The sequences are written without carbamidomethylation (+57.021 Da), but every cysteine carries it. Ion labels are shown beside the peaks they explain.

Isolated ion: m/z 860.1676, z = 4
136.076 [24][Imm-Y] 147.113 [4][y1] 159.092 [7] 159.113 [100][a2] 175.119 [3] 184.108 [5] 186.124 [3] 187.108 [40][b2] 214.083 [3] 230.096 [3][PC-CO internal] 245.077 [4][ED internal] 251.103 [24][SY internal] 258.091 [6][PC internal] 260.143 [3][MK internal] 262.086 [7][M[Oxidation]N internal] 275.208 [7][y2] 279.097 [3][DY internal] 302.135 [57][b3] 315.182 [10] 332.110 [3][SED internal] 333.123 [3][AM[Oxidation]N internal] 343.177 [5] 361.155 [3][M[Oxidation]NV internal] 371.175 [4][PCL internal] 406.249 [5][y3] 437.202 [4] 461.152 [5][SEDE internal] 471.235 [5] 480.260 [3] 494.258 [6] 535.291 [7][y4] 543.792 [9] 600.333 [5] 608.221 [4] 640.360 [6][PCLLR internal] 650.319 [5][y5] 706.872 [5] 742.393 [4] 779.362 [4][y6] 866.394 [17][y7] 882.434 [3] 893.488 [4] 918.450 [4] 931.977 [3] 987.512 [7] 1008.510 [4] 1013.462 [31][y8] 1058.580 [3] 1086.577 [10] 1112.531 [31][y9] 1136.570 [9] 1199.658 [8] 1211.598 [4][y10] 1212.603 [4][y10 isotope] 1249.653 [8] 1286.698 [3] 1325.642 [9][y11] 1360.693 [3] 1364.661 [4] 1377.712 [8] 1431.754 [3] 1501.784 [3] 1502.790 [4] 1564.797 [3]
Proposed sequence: SVDYPCLLRPSYVLSGSAM[Oxidation]NVVFSEDEMKK, fairly confident
PTMs: oxidation on M19 | Molecular formula: C150H237N37O49S3 | Monoisotopic mass: 3436.6353 Da | Error: +1.7 ppm | Matched intensity: 71% | Protein: Carbamoyl-phosphate synthase [ammonia], mitochondrial (CPS1, P31327) | Position in protein: 1121-1150 | Order taken from the database: S1-V2, Y4-M19

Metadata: Sample organism: Homo sapiens. Experimental condition: clinical group: histologically normal; time: fetal; material: gut; extract: SDS-PAGE gel protein fractionation; method: gel fractionation, LTQ Orbitrap Velos; fraction: 04. For digestion, trypsin was used. Fragmentation method: HCD.